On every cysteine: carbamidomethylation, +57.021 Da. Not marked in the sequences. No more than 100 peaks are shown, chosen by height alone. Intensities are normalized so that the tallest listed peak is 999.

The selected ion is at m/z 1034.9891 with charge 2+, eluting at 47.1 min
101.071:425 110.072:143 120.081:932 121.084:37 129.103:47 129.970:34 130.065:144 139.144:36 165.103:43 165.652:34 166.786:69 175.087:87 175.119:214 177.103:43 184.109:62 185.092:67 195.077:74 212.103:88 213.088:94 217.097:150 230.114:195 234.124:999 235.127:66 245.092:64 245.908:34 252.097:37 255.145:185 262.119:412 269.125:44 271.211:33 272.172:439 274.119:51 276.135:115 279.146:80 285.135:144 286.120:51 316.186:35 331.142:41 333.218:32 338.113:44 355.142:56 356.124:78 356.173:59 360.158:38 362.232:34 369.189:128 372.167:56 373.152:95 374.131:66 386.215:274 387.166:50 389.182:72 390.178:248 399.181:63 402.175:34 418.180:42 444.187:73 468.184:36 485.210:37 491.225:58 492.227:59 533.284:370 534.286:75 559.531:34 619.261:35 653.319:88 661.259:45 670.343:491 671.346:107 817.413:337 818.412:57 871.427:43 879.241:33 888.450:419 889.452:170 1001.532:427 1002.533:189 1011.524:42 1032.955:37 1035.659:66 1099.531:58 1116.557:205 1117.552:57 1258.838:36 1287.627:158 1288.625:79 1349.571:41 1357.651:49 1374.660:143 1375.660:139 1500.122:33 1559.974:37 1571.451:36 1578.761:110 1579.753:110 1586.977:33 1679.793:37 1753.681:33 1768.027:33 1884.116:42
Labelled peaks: 175.119 y1, 272.172 y2, 386.215 y3, 533.284 y4, 670.343 y5, 817.413 y6, 888.450 y7, 1001.532 y8, 1116.557 y9, 1287.627 y11, 1374.660 y12, 1679.793 y15, 262.119 b2, 390.178 b3, 491.225 b4, 255.145 y2-NH3, 369.189 y3-NH3, 653.319 y5-NH3, 871.427 y7-NH3, 1099.531 y9-NH3, 245.092 b2-NH3, 372.167 b3-H2O, 373.152 b3-NH3, 234.124 a2, 184.109 internal-NP-CO, 212.103 internal-NP, 230.114 internal-QT, 276.135 internal-FQ, 285.135 internal-FH, 356.173 internal-AFH, 374.131 internal-SGND, 399.181 internal-HFN, 101.071 Q immonium, 110.072 H immonium, 120.081 F immonium, 121.084 F immonium M+1, 235.127 a2 M+1, 534.286 y4 M+1, 671.346 y5 M+1, 818.412 y6 M+1, 889.452 y7 M+1, 1002.533 y8 M+1, 1117.552 y9 M+1, 1288.625 y11 M+1, 1375.660 y12 M+1
Matches: {"NFQTGFSGNDIAFHFNPR": 0.99}
Chemical formula: C94H129N27O27
Error: +4.1 ppm
Protein match: Galectin-9 (LGALS9, O00182)
Protein positions: 48-65

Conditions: This one is from Homo sapiens. Conditions of this sample: clinical group: histologically normal; time: adult; material: B cells; extract: basic reversed-phase peptide fractionation; method: basic reversed-phase fractionation, LTQ Orbitrap Velos; fraction: 06. Peptide fragmentation: HCD.